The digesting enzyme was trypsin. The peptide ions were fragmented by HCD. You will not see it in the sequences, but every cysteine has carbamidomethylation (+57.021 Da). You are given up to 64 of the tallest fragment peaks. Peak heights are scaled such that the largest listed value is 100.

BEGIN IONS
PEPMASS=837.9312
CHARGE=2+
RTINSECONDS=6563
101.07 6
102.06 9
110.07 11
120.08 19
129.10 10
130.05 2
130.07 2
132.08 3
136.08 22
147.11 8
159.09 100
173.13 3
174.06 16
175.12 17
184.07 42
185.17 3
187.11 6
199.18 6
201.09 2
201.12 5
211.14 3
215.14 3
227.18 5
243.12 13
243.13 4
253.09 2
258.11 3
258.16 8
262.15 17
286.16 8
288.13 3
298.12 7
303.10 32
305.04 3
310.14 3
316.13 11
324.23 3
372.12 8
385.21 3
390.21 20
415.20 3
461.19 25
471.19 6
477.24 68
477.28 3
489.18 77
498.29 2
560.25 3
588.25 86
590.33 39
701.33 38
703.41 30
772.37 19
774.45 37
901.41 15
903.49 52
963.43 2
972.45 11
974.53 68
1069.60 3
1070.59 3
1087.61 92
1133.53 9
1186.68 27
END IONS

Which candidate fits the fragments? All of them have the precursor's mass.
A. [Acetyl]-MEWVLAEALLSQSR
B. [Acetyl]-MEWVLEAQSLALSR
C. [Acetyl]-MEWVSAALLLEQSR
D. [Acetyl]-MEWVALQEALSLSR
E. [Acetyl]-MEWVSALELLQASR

Final answer: A, [Acetyl]-MEWVLAEALLSQSR.

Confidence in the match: 99%
Assigned peaks:
175.12 → y1+
262.15 → y2+
390.21 → y3+
477.24 → y4+
590.33 → y5+
703.41 → y6+
774.45 → y7+
903.49 → y8+
974.53 → y9+
1087.61 → y10+
1186.68 → y11+
174.06 → b1+
303.10 → b2+
489.18 → b3+
588.25 → b4+
701.33 → b5+
772.37 → b6+
901.41 → b7+
972.45 → b8+
1069.60 → y10-H2O+
1070.59 → y10-NH3+
461.19 → a3+
560.25 → a4+
173.13 → int. LS-CO
199.18 → int. LL-CO
201.09 → int. AE
201.12 → int. LS
227.18 → int. LL
258.16 → int. WV-CO
286.16 → int. WV
288.13 → int. EW-CO
298.12 → int. EW-H2O
316.13 → int. EW
385.21 → int. LAEA
415.20 → int. EWV
101.07 → Imm-Q
102.06 → Imm-E
159.09 → Imm-W